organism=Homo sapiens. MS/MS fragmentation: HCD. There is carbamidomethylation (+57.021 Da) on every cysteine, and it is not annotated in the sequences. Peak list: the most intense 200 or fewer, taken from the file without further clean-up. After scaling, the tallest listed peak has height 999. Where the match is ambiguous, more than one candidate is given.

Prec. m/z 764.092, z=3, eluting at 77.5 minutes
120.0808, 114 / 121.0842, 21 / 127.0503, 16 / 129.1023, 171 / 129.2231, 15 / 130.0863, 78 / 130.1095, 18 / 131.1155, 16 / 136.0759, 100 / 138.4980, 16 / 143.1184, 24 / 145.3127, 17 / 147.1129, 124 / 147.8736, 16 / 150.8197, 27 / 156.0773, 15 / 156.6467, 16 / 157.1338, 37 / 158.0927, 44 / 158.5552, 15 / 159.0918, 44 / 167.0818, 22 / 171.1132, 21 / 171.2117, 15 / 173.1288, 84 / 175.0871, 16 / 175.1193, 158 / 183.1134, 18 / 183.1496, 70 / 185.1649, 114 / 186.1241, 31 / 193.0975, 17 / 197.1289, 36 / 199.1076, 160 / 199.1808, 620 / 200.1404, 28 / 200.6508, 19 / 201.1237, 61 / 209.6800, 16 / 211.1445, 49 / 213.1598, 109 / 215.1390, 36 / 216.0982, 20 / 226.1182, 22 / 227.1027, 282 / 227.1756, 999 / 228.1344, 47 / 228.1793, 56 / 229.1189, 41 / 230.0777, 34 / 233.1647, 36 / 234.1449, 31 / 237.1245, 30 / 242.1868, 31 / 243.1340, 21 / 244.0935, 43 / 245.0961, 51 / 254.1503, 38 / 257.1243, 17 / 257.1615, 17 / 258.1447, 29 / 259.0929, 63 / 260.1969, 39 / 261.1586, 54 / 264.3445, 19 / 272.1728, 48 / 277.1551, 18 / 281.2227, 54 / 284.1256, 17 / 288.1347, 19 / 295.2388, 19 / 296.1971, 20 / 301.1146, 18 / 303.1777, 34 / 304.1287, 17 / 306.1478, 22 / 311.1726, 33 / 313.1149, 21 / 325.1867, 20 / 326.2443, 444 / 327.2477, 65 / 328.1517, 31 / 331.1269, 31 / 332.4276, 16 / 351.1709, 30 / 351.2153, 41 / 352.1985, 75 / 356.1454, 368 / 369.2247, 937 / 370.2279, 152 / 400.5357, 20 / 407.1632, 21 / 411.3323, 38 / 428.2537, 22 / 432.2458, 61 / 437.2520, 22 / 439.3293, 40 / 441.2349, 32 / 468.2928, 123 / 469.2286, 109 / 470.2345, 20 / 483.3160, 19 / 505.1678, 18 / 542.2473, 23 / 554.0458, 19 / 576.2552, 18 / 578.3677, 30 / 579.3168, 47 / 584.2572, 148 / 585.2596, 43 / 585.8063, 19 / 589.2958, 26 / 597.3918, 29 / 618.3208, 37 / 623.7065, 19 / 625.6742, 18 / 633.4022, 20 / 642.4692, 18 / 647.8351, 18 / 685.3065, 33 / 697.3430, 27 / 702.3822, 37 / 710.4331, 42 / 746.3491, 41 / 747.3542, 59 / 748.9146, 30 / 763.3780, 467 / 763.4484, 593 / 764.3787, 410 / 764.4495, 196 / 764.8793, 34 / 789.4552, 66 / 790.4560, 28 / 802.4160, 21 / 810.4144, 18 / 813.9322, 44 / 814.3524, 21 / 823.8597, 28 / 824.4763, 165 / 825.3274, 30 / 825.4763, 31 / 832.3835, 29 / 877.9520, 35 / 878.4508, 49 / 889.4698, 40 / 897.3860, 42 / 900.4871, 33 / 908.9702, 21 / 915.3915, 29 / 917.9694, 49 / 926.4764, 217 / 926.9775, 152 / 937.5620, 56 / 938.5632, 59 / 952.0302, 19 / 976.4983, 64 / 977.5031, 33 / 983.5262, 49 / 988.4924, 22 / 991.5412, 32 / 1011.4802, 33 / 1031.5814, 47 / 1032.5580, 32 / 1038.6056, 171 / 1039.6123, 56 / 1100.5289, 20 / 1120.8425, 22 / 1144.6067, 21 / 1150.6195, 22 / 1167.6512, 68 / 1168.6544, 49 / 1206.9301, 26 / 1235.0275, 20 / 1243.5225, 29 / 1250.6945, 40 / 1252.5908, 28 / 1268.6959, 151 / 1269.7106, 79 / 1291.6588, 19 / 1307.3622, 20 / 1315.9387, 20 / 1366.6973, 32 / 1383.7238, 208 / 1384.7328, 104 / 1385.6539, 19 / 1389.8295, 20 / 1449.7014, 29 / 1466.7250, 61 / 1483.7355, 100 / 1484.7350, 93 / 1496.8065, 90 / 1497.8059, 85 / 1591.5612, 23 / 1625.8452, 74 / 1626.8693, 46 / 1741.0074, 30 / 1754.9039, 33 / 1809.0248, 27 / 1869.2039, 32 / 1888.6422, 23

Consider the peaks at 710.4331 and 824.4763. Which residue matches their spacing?
A difference of 114.0432 is observed; it matches asparagine (N), residue mass 114.0429.

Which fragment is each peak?
y1 = 175.12, y2 = 272.17, y3 = 369.22, y4 = 468.29, y6 = 710.43, y7 = 824.48, y8 = 937.56, y9 = 1038.61, y10 = 1167.65, y11 = 1268.70, y12 = 1383.72, y13 = 1496.81, y13^2 = 748.91, y14 = 1625.85, y15 = 1754.90, y15^2 = 877.95, y16^2 = 926.48, y18^2 = 1032.56, b2 = 227.18, b3 = 326.24, b4 = 439.33, y1-NH3 = 158.09, y3-H2O = 351.22, y3-NH3 = 352.20, y10-NH3 = 1150.62, y11-H2O = 1250.69, y12-NH3 = 1366.70, y16-NH3^2 = 917.97, a2 = 199.18, a4 = 411.33, internal LP-CO = 183.15, internal LV-CO = 185.16, internal VP = 197.13, internal PE-CO = 199.11, internal IN-CO = 200.14, internal LD-CO = 201.12, internal LP = 211.14, internal LV = 213.16, internal TI = 215.14, internal PE = 227.10, internal IN = 228.13, internal LD = 229.12, internal EL = 243.13, internal EE = 259.09, internal PEE = 356.15, internal LPEE = 469.23, internal PEELD = 584.26, internal PEELDT = 685.31, b2+i = 228.18, b3+i = 327.25, y3+i = 370.23, internal LPEE+i = 470.23, internal PEELD+i = 585.26, y7+i = 825.48, y15^2+i = 878.45, y16^2+i = 926.98, y8+i = 938.56, y9+i = 1039.61, y10+i = 1168.65, y12+i = 1384.73, y13+i = 1497.81

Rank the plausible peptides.
LLVLPEELDTETINNKVPPR, confident, 99%

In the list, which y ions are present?
y1, y2, y3, y4, y6, y7, y8, y9, y10, y11, y12, y13, y14, y15, y16 and y18.

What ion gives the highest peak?
The ion b2 accounts for m/z 227.1756: the first 2 residues (LL), charge 1+.